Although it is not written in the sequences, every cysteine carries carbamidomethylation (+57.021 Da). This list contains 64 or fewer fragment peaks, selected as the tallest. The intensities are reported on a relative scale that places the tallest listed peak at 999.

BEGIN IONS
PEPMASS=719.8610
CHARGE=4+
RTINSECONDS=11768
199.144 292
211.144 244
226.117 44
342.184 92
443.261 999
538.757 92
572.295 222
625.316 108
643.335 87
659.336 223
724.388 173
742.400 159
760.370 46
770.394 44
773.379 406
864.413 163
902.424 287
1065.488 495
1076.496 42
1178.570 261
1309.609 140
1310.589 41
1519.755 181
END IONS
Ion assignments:
443.261,y4
1065.488,y9
773.379,y7
199.144,b2
902.424,y8
1178.570,y10
211.144,internal PL
659.336,y6
1519.755,y13
724.388,b7-H2O
742.400,b7
1309.609,y11
625.316,b6-H2O
342.184,internal PLM
643.335,b6
760.370,y13^2+
226.117,internal QP
Ranked matches:
  VVIDESVIEGTSQPLMIYENSEPQAK - high
Molecular formula: C125H202N30O45S | Monoisotopic mass: 2875.4161 Da | Precursor error: -0.4 ppm | Intensity explained: 88% | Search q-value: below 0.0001 | Protein match: ATP-dependent Clp protease ATP-binding subunit ClpX (clpX, Q88KI9) | Protein's organism: Pseudomonas putida | Observed mass: 2875.415 Da | Stretches of unproven order: I3-S6, I8-Q13, P14-L15, S21-E22, P23-K26

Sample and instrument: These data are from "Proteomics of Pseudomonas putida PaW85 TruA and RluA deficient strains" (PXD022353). The material is from Pseudomonas putida KT2440. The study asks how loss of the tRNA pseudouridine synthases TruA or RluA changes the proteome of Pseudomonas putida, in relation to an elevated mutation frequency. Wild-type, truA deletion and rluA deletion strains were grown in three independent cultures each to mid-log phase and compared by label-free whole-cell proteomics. Conditions of this sample: strain: PaW85 (KT2440 isogenic); material: whole cells; genotype: wild type; medium: M9 glucose + casamino acids; time: mid-log phase. Protein cleavage by trypsin. For these measurements the instrument was LTQ Orbitrap XL.